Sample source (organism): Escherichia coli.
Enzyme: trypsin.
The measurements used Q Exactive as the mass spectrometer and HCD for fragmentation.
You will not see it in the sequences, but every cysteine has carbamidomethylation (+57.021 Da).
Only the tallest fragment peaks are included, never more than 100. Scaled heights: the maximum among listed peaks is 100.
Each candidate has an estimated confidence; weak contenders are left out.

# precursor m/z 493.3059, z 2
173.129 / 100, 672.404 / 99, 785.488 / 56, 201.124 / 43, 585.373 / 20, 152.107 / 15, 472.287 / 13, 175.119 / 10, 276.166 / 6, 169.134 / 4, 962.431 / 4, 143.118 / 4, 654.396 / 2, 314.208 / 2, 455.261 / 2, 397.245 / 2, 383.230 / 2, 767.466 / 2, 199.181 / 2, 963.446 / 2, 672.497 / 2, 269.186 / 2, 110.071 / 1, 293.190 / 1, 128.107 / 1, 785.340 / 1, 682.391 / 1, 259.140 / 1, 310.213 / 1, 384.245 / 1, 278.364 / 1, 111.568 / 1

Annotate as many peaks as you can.
- 173.13: a2
- 175.12: y1
- 201.12: b2
- 259.14: y2-NH3
- 276.17: y2
- 293.19: y4^2+
- 310.21: internal-LK[Crotonyl]
- 314.21: b3
- 383.23: b4-H2O
- 384.25: y6-H2O^2+
- 397.25: b7-H2O^2+
- 455.26: y3-NH3
- 472.29: y3
- 585.37: y4
- 654.40: y5-H2O
- 672.40: y5
- 785.49: y6

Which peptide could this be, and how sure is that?
SLISLK[Crotonyl]TR (prob. 99%)

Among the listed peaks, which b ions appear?
b2 and b3.

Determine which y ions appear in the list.
y1, y2, y3, y4, y5 and y6.

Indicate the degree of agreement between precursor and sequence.
The theoretical value, m/z 493.3057, yields a relative error of +0.5 ppm.

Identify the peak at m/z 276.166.
The identity of the m/z 276.166 peak is y2: the last 2 residues (TR), charge 1+.